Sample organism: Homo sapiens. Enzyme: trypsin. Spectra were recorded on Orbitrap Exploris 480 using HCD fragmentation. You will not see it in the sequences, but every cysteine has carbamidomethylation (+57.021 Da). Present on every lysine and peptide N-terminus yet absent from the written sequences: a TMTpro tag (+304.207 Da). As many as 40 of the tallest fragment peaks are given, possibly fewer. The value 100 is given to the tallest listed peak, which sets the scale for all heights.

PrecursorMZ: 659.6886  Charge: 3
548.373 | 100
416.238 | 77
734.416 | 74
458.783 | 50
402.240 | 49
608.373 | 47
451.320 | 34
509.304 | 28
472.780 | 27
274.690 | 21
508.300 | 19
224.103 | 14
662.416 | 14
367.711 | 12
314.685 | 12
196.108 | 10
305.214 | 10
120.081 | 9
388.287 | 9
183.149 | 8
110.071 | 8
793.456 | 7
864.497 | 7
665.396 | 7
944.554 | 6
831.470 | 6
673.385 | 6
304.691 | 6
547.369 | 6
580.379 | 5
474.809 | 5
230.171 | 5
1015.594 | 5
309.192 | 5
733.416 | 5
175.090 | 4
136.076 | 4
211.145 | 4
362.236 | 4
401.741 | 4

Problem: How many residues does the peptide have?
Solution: 13 residues long.

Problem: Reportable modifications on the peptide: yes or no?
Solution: The answer is yes: phosphorylation on S5.

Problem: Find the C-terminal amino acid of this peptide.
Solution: It is lysine (K).

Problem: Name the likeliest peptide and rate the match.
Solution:
  GFVGS[Phospho]PLAAMNPK (firm, 99%)

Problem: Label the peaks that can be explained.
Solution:
m/z 120.081: immonium F
m/z 183.149: internal-PL-CO
m/z 211.145: internal-PL
m/z 274.690: y2++
m/z 305.214: whole tag
m/z 362.236: b1+
m/z 451.320: y1+
m/z 509.304: b2+
m/z 548.373: y2+
m/z 580.379: a3+
m/z 608.373: b3+
m/z 662.416: y3+
m/z 665.396: b4+
m/z 734.416: b5-H3PO4+
m/z 793.456: y4+
m/z 831.470: b6-H3PO4+
m/z 864.497: y5+
m/z 944.554: b7-H3PO4+
m/z 1015.594: b8-H3PO4+

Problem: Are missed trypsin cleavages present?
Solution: None present.